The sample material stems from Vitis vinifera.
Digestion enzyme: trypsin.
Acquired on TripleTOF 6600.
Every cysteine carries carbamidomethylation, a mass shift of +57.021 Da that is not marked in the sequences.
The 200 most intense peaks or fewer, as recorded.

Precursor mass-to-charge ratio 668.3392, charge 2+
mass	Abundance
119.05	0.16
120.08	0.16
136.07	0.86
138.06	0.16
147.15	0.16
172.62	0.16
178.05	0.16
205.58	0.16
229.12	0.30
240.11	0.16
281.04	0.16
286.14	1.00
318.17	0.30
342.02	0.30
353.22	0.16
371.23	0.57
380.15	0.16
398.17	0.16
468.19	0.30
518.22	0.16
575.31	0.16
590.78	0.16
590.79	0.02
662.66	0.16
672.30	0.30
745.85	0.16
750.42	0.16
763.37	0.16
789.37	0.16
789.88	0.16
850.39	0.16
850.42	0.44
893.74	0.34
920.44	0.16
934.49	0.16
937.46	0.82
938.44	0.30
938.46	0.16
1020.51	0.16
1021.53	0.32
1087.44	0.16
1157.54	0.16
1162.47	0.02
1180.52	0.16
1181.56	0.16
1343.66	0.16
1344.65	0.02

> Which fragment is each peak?
y3+ 318.17
y6+ 575.31
y8+ 763.37
y9+ 850.42
y10+ 937.46
b2+ 229.12
b3+ 286.14
y10-NH3+ 920.44
y10+ isotope 938.46

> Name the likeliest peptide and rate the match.
1. LDGLSSTSASVNGK, secure

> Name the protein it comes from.
Peroxidase (VitviT2T_010913, A0ABY9C964), residues 154 to 167.

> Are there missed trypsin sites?
No missed cleavages.

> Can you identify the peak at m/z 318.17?
The ion y3+ accounts for m/z 318.17: the last 3 residues (NGK), charge 1+.